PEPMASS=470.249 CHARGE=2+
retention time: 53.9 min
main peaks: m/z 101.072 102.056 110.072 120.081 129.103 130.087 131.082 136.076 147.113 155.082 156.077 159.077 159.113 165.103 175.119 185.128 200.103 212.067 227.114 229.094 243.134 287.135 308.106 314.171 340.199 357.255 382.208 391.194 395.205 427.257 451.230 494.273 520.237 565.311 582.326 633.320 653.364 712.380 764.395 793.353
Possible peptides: {"SAQALELAH": "99%"}
Elemental formula: C40H66N12O14
Bond coverage: 6 of 8
Neutral mass: 938.483 Da
Specificity: one end was not made by the enzyme
Matched peaks: 156.077 = y1 | 131.082 = a2 | 101.072 = Imm-Q | 227.114 = y2 | 382.208 = y7-H2O++ | 159.077 = b2 | 653.364 = y6 | 110.072 = Imm-H | 340.199 = y3 | 764.395 = y7-NH3 | 582.326 = y5 | 287.135 = b3 | 314.171 = internal-ALE | 200.103 = internal-AQ | 451.230 = y4-H2O | 243.134 = internal-LE | 185.128 = internal-AL | 102.056 = Imm-E | 427.257 = internal-ALEL

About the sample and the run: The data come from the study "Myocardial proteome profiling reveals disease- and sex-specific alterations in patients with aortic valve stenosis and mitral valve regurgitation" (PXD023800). organism=Homo sapiens. Sample details: run type: pooled QC; method: Q Exactive HF-X, label-free data-dependent acquisition, unfractionated. For digestion, trypsin was used. Which fragmentation method? HCD.